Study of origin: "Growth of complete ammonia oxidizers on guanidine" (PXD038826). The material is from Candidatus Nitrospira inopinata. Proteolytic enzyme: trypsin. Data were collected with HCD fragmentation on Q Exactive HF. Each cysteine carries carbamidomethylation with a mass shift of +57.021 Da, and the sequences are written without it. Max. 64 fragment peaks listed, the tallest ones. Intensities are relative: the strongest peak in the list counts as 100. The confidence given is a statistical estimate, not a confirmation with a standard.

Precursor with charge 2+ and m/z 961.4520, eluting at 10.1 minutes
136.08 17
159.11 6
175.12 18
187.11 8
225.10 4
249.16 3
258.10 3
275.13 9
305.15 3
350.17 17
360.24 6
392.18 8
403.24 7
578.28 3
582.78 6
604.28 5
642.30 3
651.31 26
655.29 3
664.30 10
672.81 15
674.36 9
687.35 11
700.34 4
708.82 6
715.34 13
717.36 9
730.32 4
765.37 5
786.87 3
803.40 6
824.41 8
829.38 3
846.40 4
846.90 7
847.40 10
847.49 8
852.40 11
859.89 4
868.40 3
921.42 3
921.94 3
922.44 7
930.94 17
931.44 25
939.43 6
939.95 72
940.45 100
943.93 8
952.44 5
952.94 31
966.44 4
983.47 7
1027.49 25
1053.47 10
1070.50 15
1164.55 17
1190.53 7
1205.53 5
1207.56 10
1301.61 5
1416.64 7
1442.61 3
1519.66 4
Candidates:
* SVYIDHHSHEGQEGK(carb)R [probable]
Chemical formula: C80H120N28O28
Precursor mass error: +3.5 ppm
Explained intensity: 43%
Bond coverage: 11 of 15
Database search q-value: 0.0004
Taxon: Candidatus Nitrospira
Measured neutral mass: 1920.889 Da
What each peak is:
136.08,imm Y
159.11,a2
175.12,y1
187.11,b2
350.17,b3
392.18,int(YID)
403.24,y3
578.28,b5
604.28,y10++
664.30,y11-NH3++
672.81,y11++
687.35,a6
700.34,y6-NH3
715.34,b6
717.36,y6
730.32,y12++
786.87,y13++
824.41,a7
829.38,y7-NH3
846.40,y7
852.40,b7
859.89,y14-NH3++
868.40,y14++
921.42,b8-H2O
939.43,b8
952.44,p-H2O++
952.94,p-NH3++
966.44,y8-NH3
983.47,y8
1053.47,y9-NH3
1070.50,y9
1190.53,y10-NH3
1205.53,b10
1207.56,y10
1442.61,y12-NH3
1519.66,b13